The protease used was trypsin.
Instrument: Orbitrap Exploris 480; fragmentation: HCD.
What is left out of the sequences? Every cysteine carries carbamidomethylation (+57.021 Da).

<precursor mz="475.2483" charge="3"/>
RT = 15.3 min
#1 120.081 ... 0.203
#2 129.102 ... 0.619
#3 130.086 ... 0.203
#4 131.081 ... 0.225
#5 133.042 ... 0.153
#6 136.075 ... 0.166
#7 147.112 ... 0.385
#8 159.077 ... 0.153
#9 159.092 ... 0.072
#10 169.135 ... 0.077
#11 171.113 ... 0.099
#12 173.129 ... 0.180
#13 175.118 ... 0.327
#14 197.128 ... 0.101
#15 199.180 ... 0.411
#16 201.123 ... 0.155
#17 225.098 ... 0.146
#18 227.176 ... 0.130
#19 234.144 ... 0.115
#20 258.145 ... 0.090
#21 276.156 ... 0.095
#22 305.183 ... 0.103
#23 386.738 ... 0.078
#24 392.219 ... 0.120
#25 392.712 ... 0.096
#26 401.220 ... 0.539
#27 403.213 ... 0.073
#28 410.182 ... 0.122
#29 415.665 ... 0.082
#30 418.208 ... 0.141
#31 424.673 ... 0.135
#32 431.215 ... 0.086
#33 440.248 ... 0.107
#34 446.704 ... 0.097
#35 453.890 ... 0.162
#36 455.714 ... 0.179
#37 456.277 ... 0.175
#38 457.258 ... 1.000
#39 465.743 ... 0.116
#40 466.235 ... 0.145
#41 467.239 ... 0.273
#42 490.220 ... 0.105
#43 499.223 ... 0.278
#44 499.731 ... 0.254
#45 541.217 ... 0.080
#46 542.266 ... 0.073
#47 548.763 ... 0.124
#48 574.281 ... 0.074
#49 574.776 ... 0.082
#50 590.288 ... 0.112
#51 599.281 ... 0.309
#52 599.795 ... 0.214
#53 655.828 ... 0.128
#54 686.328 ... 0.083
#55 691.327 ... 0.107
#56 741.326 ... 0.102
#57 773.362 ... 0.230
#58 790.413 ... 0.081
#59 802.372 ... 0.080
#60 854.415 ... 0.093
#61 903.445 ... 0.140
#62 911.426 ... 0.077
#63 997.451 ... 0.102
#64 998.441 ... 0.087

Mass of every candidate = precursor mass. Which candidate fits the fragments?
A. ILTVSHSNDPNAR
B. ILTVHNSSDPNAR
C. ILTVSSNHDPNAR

Answer: A

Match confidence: 0.99
Peaks accounted for: 175.118 -> y1; 199.180 -> a2; 227.176 -> b2; 446.704 -> y8-H2O²⁺; 455.714 -> y8²⁺; 457.258 -> y4; 490.220 -> y9-H2O²⁺; 499.223 -> y9²⁺; 548.763 -> y10²⁺; 590.288 -> y11-H2O²⁺; 599.281 -> y11²⁺; 655.828 -> y12²⁺; 686.328 -> y6; 773.362 -> y7; 997.451 -> y9